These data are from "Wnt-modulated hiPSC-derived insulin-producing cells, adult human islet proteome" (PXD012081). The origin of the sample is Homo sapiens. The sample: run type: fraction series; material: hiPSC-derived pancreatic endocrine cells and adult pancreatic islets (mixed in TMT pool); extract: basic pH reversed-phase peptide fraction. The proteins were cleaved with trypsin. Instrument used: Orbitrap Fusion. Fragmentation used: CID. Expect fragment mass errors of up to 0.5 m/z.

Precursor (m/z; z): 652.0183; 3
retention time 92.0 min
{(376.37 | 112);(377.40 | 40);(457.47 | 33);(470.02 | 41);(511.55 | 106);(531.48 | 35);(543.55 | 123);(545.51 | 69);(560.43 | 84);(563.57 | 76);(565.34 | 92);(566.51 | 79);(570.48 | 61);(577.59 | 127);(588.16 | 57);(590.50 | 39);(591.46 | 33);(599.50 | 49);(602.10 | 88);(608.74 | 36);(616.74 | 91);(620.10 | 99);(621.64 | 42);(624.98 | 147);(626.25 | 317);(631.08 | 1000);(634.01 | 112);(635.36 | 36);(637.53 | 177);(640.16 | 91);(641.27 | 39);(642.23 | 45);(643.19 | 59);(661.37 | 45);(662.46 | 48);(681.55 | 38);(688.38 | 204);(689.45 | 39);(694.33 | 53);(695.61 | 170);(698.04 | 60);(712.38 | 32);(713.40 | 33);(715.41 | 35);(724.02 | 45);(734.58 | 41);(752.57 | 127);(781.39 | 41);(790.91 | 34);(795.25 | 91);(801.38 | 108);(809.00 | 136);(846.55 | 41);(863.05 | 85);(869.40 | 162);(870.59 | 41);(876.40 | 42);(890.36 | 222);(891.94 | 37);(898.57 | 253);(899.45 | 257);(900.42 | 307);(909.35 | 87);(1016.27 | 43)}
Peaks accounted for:
y9²⁺	543.55
y5	560.43
b3	570.48
b8²⁺	577.59
b9-H2O²⁺	624.98
b9²⁺	634.01
y6	688.38
y6 13C	689.45
b10²⁺	698.04
y7	801.38
b6	869.40
b6 13C	870.59
b14²⁺	890.36
Call: (tmt)-LNLPSDM(ox)HIQGLQSR
Chance of being right: 99%
PTMs: a TMT 6/10/11-plex tag on the N-terminus and oxidation on M7
Theoretical neutral mass: 1953.0305 Da
Protein: Carbonic anhydrase 12 (CA12, O43570)
Protein's organism: Homo sapiens
Precursor neutral mass: 1953.033 Da
Order not fixed by the main ion series: L1-L3, P4-D6, M7-H8, G11-S14